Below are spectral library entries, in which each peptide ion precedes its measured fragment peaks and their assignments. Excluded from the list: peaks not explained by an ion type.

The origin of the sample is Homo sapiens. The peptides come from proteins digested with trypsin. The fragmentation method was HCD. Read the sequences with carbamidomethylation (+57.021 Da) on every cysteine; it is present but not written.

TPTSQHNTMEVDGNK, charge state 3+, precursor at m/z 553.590
129.103   100 y1-H2O | 318.178   72 y3 | 171.114   63 a2 | 433.204   55 y4 | 199.109   55 b2 | 532.274   26 y5 | 661.322   25 y6 | 893.398   22 y8 |
147.114   20 y1 | 110.072   20 imm H | 792.357   17 y7 | 130.087   14 y1-NH3
Confidence in the match: near certain, 99%